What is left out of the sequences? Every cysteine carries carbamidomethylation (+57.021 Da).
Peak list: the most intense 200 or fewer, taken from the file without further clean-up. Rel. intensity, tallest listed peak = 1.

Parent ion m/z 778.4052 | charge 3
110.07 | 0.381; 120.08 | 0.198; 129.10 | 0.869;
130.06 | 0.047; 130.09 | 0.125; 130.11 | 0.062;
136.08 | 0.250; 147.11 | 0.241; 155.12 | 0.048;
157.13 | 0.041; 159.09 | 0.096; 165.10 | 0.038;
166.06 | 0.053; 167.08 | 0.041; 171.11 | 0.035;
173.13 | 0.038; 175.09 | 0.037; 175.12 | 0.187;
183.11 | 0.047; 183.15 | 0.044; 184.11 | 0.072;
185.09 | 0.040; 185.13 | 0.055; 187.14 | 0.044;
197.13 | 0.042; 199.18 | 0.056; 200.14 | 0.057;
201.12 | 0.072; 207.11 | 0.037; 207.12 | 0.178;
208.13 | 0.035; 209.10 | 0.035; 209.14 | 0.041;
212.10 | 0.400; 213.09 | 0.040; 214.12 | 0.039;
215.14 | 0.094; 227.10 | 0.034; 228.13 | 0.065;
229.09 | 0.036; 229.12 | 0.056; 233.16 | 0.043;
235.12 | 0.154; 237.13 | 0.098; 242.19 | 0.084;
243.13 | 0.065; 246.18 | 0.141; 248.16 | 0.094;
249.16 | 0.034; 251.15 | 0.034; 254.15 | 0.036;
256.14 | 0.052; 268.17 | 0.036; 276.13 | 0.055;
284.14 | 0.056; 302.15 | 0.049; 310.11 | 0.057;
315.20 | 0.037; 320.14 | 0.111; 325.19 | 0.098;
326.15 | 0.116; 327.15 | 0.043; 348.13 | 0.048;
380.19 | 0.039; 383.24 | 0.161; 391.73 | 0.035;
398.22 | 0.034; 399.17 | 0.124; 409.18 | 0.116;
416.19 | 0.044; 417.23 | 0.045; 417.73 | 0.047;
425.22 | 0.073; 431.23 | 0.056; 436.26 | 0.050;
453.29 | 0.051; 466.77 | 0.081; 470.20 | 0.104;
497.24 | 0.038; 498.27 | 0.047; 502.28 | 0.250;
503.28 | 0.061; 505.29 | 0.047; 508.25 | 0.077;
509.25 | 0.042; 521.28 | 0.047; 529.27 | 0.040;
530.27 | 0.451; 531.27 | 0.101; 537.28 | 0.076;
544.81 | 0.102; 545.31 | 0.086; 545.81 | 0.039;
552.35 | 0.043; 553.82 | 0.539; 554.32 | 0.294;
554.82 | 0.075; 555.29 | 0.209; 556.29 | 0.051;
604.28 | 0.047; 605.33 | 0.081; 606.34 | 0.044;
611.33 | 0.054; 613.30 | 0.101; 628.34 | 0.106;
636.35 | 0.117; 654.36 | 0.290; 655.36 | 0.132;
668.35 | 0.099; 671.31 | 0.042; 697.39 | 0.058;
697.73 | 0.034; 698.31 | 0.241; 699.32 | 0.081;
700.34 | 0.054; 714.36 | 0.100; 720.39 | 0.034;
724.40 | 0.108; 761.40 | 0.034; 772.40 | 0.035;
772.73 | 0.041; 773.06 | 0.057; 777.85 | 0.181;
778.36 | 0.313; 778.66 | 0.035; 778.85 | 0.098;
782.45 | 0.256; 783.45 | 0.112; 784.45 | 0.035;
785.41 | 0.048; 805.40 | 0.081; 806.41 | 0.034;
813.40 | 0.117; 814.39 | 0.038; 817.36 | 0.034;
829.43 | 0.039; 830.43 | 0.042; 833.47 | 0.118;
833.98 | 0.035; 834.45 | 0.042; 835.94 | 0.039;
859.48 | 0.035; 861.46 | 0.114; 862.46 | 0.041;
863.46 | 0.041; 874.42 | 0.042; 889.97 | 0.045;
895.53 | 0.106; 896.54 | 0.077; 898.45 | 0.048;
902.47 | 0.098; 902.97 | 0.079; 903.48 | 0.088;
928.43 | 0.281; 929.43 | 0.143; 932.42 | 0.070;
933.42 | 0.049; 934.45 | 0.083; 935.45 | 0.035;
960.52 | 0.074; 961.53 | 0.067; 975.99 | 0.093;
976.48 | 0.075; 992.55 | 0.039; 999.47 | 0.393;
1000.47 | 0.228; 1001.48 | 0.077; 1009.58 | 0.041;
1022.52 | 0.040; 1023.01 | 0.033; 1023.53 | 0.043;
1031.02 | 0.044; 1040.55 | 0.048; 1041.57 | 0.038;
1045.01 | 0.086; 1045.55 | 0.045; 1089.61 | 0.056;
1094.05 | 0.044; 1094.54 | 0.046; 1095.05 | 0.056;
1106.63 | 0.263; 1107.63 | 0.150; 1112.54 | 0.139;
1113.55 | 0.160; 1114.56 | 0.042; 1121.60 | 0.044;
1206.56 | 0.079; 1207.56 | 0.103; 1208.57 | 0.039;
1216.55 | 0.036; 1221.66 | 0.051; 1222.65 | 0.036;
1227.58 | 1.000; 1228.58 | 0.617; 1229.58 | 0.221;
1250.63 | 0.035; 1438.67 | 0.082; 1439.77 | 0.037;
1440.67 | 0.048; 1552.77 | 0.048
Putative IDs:
1. [-17.0265]-QLAPHPWDALDPNLKVGDHVK [high]
Elemental formula: C107H161N29O30; Theoretical neutral mass: 2332.1964 Da; Error: -1.1 ppm; Matched intensity: 66%; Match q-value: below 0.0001; Measured neutral mass: 2332.194 Da; Stretches of unproven order: Q1-H5, P6-W7
Marked peaks: immonium H = 110.07; y1-H2O = 129.10; y1-NH3 = 130.09; y1-H2O iso1 = 130.11; y1 = 147.11; internal LA-CO = 157.13; immonium W = 159.09; internal PN-CO = 184.11; internal DP-CO = 185.09; internal LA = 185.13; a2 = 197.13; internal NL-CO = 200.14; internal LD-CO = 201.12; b2-H2O = 207.11; internal PH-CO = 207.12; internal PH-CO iso1 = 208.13; internal HV-CO = 209.14; internal PN = 212.10; internal DP = 213.09; internal NL = 228.13; internal LD = 229.12; internal PH = 235.12; internal HV = 237.13; internal LK = 242.19; y2 = 246.18; internal PW-CO = 256.14; a3 = 268.17; internal PW = 284.14; internal GDH = 310.11; internal PNL = 325.19; y3 = 383.24; y7 2+ = 391.73; internal PWD = 399.17; internal VGDH = 409.18; internal PWDA = 470.20; y4 = 498.27; a5 = 502.28; a5 iso1 = 503.28; y9 2+ = 505.29; b5 = 530.27; b5 iso1 = 531.27; y5-H2O = 537.28; y10-H2O 2+ = 544.81; y10-H2O 2+ iso1 = 545.31; y10-H2O 2+ iso2 = 545.81; internal PNLKV = 552.35; y10 2+ = 553.82; y10 2+ iso1 = 554.32; y10 2+ iso2 = 554.82; y5 = 555.29; y5 iso1 = 556.29; y11 2+ = 611.33; y6-H2O = 636.35; y6 = 654.36; y6 iso1 = 655.36; internal PWDALD = 698.31; internal PWDALD iso1 = 699.32; parent-H2O 3+ = 772.40; parent-H2O 3+ iso1 = 772.73; parent-H2O 3+ iso2 = 773.06; y7 = 782.45; y7 iso1 = 783.45; a7 = 785.41; b7 = 813.40; b16 2+ = 889.97; y8 = 895.53; y8 iso1 = 896.54; y16 2+ = 902.47; y16 2+ iso1 = 902.97; y16 2+ iso2 = 903.48; b8 = 928.43; b8 iso1 = 929.43; b18 2+ = 975.99; b18 2+ iso1 = 976.48; y9-NH3 = 992.55; b9 = 999.47; b9 iso1 = 1000.47; b9 iso2 = 1001.48; y9 = 1009.58; y10-NH3 = 1089.61; b20 2+ = 1094.05; y10 = 1106.63; y10 iso1 = 1107.63; b10 = 1112.54; b10 iso1 = 1113.55; y11 = 1221.66; b11 = 1227.58; b11 iso1 = 1228.58; b11 iso2 = 1229.58; b13 = 1438.67

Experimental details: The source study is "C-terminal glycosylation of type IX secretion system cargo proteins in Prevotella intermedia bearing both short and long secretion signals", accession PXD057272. The origin of the sample is Prevotella intermedia ATCC 25611 = DSM 20706. Recorded for this sample: strain: ATCC 25611; medium: brain-heart infusion and tryptic soy broth with hemin, vitamin K and cysteine; time: 24 h growth. Proteins were subjected to digestion with trypsin. Mass spectrometer: Orbitrap Fusion Lumos.